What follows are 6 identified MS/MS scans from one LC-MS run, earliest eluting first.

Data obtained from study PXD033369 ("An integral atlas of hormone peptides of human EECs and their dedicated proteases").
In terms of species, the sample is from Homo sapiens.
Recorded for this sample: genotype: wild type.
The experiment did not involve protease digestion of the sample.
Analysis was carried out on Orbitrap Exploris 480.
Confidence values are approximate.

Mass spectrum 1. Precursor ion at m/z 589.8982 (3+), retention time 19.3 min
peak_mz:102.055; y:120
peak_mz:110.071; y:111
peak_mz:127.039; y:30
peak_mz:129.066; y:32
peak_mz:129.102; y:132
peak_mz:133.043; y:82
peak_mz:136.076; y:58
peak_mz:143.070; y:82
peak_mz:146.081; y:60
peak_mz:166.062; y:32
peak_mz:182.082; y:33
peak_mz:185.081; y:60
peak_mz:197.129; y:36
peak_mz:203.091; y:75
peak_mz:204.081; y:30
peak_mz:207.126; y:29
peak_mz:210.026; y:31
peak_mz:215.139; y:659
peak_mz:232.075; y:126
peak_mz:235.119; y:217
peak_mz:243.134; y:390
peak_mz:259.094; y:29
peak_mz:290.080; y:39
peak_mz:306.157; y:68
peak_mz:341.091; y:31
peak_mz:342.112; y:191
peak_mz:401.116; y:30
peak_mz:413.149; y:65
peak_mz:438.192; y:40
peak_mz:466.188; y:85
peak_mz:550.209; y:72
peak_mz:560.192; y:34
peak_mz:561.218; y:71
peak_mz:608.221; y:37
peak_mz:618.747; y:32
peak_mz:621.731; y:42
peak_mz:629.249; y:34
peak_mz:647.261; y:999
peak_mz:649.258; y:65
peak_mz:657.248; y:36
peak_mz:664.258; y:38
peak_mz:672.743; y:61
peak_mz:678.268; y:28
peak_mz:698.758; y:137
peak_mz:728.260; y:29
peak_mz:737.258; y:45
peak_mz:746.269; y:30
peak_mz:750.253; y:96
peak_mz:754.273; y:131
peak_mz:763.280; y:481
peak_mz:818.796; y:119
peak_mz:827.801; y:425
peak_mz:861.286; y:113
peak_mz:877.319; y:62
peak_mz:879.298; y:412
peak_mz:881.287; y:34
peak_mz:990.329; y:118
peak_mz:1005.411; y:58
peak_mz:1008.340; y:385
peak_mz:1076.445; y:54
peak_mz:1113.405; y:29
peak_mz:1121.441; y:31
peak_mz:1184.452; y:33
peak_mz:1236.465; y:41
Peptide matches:
#1 LEEC(+57.02)C(+57.02)AKDDPHAC(+57.02)Y	99%
PTMs: carbamidomethylation on C4, carbamidomethylation on C5 and carbamidomethylation on C13 | Calculated mass: 1766.6698 Da | Share of listed intensity explained: 68% | Bonds covered: 12 of 13
Fragment ions: 182.082 y(1); 342.112 y(2); 413.149 y(3); 550.209 y(4); 647.261 y(5); 877.319 y(7); 1005.411 y(8); 1076.445 y(9); 1236.465 y(10); 618.747 y(10)^2; 698.758 y(11)^2; 827.801 y(13)^2; 243.134 b(2); 763.280 b(6); 1121.441 b(9); 561.218 b(9)^2; 678.268 b(11)^2; 754.273 y(12)-H2O^2; 818.796 y(13)-H2O^2; 215.139 a(2); 204.081 int. C(+57.02)A-CO; 207.126 int. PH-CO; 232.075 int. C(+57.02)A; 235.119 int. PH; 259.094 int. EE; 290.080 int. EC(+57.02); 306.157 int. PHA; 466.188 int. PHAC(+57.02); 102.055 immonium E; 110.071 immonium H; 133.043 immonium C(cam); 136.076 immonium Y

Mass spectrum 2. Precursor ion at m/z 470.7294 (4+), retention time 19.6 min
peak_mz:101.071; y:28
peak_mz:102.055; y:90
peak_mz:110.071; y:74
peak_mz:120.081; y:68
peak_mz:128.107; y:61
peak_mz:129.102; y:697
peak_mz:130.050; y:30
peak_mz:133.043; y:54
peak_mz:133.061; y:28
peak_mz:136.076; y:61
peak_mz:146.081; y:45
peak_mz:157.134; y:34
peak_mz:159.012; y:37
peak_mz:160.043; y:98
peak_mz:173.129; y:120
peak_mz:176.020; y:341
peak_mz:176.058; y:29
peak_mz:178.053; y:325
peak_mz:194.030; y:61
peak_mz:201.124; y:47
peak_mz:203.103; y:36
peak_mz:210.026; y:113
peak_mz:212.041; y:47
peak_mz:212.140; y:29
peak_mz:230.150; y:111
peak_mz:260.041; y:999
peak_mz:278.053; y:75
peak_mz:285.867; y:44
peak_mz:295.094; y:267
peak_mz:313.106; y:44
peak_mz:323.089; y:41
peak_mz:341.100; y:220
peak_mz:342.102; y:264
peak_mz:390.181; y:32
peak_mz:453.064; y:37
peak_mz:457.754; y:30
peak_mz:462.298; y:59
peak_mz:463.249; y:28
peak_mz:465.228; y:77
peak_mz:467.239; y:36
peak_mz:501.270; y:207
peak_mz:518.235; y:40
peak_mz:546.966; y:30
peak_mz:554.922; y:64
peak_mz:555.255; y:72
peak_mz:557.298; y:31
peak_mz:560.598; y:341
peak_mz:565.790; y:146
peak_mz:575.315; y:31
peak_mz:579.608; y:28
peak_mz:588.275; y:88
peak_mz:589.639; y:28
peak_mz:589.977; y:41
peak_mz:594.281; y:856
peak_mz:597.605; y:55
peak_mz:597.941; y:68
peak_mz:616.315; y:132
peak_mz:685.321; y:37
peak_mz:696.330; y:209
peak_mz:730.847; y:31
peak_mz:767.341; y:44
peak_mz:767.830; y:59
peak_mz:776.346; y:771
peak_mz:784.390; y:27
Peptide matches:
#1 VTKC(+57.02)C(+57.02)TESLVNRRPC(+57.02)	99%
PTMs: carbamidomethylation on C4, carbamidomethylation on C5 and carbamidomethylation on C15 | Calculated mass: 1878.8863 Da | Share of listed intensity explained: 38% | Bonds covered: 8 of 14
Fragment ions: 457.754 y(7)^2; 501.270 y(8)^2; 565.790 y(9)^2; 616.315 y(10)^2; 696.330 y(11)^2; 776.346 y(12)^2; 560.598 y(13)^3; 594.281 y(14)^3; 201.124 b(2); 685.321 y(5)-NH3; 784.390 y(6)-NH3; 767.341 y(12)-H2O^2; 767.830 y(12)-NH3^2; 173.129 a(2); 390.181 int. TKC(+57.02); 102.055 immonium E; 133.043 immonium C(cam)

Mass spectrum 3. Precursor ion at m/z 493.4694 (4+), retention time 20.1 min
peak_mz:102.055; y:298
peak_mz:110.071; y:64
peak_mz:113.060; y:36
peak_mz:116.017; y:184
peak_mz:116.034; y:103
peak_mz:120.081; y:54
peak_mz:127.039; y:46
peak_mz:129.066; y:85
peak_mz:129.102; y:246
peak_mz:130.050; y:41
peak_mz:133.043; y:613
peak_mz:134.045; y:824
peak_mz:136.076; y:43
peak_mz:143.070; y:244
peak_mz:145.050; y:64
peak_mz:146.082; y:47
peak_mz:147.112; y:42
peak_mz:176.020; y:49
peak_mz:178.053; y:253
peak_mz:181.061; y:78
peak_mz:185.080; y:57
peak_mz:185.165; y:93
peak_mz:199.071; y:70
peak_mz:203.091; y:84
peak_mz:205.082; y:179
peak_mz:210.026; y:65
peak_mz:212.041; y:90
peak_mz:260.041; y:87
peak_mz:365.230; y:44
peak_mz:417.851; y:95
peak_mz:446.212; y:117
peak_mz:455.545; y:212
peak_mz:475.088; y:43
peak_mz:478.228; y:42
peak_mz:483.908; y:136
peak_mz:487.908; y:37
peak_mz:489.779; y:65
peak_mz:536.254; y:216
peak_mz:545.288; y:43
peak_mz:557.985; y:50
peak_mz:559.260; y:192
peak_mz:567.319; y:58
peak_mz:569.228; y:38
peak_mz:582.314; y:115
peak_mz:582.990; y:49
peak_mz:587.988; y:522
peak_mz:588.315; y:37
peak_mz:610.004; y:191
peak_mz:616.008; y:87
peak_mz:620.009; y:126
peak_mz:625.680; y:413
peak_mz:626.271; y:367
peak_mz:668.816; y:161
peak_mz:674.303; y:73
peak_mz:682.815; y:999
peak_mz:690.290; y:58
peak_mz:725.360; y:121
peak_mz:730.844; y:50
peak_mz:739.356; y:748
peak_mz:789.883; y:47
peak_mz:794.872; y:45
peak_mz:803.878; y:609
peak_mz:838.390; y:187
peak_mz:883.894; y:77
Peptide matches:
#1 KVHKEC(+57.02)C(+57.02)HGDLLEC(+57.02)AD	90%
PTMs: carbamidomethylation on C6, carbamidomethylation on C7 and carbamidomethylation on C14 | Calculated mass: 1969.8445 Da | Share of listed intensity explained: 53% | Bonds covered: 7 of 15
Fragment ions: 134.045 y(1); 205.082 y(2); 365.230 b(3); 626.271 b(10)^2; 417.851 b(10)^3; 682.815 b(11)^2; 455.545 b(11)^3; 739.356 b(12)^2; 803.878 b(13)^2; 536.254 b(13)^3; 883.894 b(14)^2; 116.034 y(1)-H2O; 674.303 b(11)-NH3^2; 730.844 b(12)-NH3^2; 794.872 b(13)-H2O^2; 102.055 immonium E; 110.071 immonium H; 133.043 immonium C(cam)

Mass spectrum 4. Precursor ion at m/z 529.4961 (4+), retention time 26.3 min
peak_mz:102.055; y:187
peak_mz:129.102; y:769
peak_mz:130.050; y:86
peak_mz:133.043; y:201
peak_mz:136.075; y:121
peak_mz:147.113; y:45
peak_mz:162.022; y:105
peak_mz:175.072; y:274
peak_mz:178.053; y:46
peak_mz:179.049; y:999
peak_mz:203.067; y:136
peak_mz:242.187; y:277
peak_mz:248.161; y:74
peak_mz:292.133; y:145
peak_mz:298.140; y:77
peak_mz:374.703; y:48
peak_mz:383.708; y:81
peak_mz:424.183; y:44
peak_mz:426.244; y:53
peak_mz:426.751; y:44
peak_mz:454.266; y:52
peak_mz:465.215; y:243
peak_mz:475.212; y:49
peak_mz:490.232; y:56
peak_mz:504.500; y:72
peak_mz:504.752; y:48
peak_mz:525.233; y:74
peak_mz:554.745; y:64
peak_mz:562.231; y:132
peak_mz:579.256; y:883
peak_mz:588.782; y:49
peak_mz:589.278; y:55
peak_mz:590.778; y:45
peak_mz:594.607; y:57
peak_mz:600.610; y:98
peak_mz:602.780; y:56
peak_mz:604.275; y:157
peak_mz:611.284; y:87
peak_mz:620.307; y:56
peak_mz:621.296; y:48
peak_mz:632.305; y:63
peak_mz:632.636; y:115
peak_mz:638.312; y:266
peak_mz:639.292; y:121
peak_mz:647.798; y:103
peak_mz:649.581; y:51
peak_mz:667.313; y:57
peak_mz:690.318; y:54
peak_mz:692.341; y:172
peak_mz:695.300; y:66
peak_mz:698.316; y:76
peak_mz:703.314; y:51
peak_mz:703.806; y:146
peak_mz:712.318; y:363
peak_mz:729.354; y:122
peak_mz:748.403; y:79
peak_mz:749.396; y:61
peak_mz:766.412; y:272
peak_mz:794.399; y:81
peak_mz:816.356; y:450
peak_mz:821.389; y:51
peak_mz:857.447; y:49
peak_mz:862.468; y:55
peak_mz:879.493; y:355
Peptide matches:
#1 DSLGREAKC(+57.02)YNELNGC(+57.02)TK	99%
PTMs: carbamidomethylation on C9 and carbamidomethylation on C16 | Calculated mass: 2113.9521 Da | Share of listed intensity explained: 52% | Bonds covered: 12 of 17
Fragment ions: 147.113 y(1); 248.161 y(2); 465.215 y(4); 579.256 y(5); 692.341 y(6); 821.389 y(7); 600.610 y(15)^3; 638.312 y(16)^3; 667.313 y(17)^3; 203.067 b(2); 729.354 b(7); 857.447 b(8); 590.778 b(10)^2; 647.798 b(11)^2; 712.318 b(12)^2; 475.212 b(12)^3; 129.102 y(1)-H2O; 562.231 y(5)-NH3; 298.140 b(3)-H2O; 639.292 b(11)-NH3^2; 703.314 b(12)-H2O^2; 703.806 b(12)-NH3^2; 175.072 a(2); 525.233 prec-NH3^4; 102.055 immonium E; 133.043 immonium C(cam); 136.075 immonium Y

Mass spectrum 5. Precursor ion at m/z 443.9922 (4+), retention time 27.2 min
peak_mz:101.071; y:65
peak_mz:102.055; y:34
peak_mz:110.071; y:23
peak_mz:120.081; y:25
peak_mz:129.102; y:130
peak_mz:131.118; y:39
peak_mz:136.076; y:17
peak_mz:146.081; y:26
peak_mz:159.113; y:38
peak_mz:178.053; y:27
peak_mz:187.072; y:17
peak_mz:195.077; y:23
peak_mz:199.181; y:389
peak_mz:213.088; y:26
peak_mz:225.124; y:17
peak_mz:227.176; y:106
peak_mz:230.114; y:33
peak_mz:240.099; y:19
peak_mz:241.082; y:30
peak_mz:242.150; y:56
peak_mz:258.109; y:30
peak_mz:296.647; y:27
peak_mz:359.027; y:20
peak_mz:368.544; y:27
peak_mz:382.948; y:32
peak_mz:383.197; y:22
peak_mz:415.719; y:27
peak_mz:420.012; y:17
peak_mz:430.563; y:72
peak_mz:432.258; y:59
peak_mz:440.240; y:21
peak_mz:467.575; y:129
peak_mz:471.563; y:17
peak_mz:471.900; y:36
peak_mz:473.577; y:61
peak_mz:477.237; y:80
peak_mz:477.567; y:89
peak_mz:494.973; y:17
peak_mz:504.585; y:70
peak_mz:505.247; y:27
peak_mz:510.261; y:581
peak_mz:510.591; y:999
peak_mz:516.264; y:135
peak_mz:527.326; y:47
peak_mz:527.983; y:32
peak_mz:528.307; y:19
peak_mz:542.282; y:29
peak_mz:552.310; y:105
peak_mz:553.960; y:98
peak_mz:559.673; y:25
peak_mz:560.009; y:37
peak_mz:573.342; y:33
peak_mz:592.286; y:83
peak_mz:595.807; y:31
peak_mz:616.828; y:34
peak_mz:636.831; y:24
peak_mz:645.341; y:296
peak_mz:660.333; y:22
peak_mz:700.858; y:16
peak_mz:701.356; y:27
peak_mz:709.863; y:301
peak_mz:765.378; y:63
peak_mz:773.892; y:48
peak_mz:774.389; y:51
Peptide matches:
#1 LLQEGEGRLGKC(+57.02)SARV	99%
PTMs: carbamidomethylation on C12 | Calculated mass: 1771.9363 Da | Share of listed intensity explained: 42% | Bonds covered: 8 of 15
Fragment ions: 432.258 y(4); 592.286 y(5); 296.647 y(5)^2; 552.310 y(10)^2; 368.544 y(10)^3; 616.828 y(11)^2; 645.341 y(12)^2; 430.563 y(12)^3; 709.863 y(13)^2; 473.577 y(13)^3; 773.892 y(14)^2; 516.264 y(14)^3; 553.960 y(15)^3; 415.719 y(15)^4; 227.176 b(2); 636.831 y(12)-NH3^2; 700.858 y(13)-H2O^2; 701.356 y(13)-NH3^2; 765.378 y(14)-NH3^2; 199.181 a(2); 101.071 immonium Q; 102.055 immonium E; 774.389 y(14)^2+i

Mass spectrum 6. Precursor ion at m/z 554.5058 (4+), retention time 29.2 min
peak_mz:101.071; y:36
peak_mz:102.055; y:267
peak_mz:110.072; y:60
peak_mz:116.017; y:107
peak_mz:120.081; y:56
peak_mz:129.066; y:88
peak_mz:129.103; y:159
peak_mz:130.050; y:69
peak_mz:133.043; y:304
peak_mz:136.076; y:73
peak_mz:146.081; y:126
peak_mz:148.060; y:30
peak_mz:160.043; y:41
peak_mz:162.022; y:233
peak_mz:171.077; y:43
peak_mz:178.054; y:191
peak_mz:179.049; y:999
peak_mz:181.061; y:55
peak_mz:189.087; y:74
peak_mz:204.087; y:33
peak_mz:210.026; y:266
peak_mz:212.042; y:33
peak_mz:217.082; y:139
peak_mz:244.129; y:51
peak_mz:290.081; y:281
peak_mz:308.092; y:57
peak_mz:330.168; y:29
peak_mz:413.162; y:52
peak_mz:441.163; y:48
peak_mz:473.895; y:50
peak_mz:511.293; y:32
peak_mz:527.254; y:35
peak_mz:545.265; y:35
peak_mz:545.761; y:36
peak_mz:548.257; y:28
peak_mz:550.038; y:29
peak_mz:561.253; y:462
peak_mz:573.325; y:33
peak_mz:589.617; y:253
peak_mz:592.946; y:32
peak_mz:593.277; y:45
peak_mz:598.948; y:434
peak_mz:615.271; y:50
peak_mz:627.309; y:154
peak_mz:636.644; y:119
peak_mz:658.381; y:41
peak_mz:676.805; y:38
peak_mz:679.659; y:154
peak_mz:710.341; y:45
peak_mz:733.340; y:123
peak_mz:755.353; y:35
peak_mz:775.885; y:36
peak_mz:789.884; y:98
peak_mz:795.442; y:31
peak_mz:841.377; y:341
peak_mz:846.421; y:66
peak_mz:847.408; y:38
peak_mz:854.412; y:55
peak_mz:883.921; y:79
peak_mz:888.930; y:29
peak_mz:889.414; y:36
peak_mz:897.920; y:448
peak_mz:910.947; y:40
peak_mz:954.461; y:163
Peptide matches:
#1 TDLTKVHKEC(+57.02)C(+57.02)HGDLLEC(+57.02)	99%
PTMs: carbamidomethylation on C10, carbamidomethylation on C11 and carbamidomethylation on C18 | Calculated mass: 2213.9868 Da | Share of listed intensity explained: 58% | Bonds covered: 9 of 17
Fragment ions: 179.049 y(1); 308.092 y(2); 217.082 b(2); 330.168 b(3); 658.381 b(6); 795.442 b(7); 755.353 b(12)^2; 841.377 b(14)^2; 561.253 b(14)^3; 897.920 b(15)^2; 598.948 b(15)^3; 954.461 b(16)^2; 636.644 b(16)^3; 679.659 b(17)^3; 290.081 y(2)-H2O; 889.414 b(15)-NH3^2; 189.087 a(2); 102.055 immonium E; 110.072 immonium H; 133.043 immonium C(cam)